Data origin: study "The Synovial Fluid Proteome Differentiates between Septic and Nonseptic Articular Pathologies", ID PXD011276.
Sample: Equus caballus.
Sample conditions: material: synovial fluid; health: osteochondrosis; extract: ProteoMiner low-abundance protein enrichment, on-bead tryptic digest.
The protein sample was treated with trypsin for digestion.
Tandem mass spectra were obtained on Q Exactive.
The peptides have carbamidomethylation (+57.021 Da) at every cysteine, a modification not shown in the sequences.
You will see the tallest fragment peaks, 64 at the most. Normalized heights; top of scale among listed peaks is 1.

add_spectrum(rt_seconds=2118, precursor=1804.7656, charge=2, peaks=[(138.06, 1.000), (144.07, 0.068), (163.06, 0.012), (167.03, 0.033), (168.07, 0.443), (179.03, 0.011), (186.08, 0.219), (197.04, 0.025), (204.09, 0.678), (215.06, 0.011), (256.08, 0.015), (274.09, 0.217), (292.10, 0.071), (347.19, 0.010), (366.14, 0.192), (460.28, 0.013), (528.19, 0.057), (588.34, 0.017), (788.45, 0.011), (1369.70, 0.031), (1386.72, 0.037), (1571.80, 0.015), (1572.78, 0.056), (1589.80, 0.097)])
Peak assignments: y3 +AEK (347.19), y4 +L (460.28), y5 +Q (588.34), y7 +SL (788.45), ox HexNAc fragment (138.06), ox HexNAc fragment (144.07), ox HexNAc-2H2O (168.07), ox HexNAc-H2O (186.08), ox HexNAc (204.09), ox NeuAc-H2O (274.09), ox NeuAc (292.10), ox HexHexNAc (366.14), ox Hex2HexNAc (528.19), Y0 (1386.72), Y1 (1589.80)
Peptide call: QELNNSLQLAEK, glycosylated (about 2222 Da of glycan, composition uncertain) [0.90]